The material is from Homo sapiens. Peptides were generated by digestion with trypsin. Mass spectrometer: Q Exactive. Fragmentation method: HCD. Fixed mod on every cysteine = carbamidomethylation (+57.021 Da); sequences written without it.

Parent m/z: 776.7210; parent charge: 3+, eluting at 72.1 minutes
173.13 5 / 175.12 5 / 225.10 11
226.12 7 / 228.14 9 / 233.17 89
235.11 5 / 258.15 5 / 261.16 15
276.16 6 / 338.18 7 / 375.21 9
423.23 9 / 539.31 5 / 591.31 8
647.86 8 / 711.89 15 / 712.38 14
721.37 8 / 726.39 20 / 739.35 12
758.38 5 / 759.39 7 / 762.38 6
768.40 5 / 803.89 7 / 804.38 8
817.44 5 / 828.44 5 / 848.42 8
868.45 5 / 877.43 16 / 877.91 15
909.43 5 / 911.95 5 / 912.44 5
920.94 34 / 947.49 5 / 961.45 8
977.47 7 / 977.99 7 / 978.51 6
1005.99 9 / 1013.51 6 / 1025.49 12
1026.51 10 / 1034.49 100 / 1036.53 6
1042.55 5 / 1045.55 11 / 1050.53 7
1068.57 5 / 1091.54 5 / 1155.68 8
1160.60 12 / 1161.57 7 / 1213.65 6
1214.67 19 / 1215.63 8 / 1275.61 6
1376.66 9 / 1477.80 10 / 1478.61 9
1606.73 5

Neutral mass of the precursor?
2327.141 Da. Working: subtract the proton mass 1.00728 from the m/z, then multiply by 3.

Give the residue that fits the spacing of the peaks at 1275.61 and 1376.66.
The interval measures 101.05 and matches threonine (T), residue mass 101.05.

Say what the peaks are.
| m/z | ion |
|---|---|
| 276.16 | y_2 |
| 423.23 | y_3 |
| 1045.55 | y_8 |
| 1160.60 | y_9 |
| 1275.61 | y_10 |
| 1376.66 | y_11 |
| 739.35 | y_12 2+ |
| 803.89 | y_13 2+ |
| 920.94 | y_15 2+ |
| 977.47 | y_16 2+ |
| 1005.99 | y_17 2+ |
| 1034.49 | y_18 2+ |
| 261.16 | b_2 |
| 375.21 | b_4 |
| 258.15 | y_2-H2O |
| 1025.49 | y_18-H2O 2+ |
| 233.17 | a_2 |
| 228.14 | internal IGG |

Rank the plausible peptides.
FIGGLSFETTDDSLREHFEK
Reliability: 0.99
Alternatives: none in contention

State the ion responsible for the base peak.
m/z 1034.49 = y_18 2+; the last 18 residues (GGLSFETTDDSLREHFEK), charge 2+.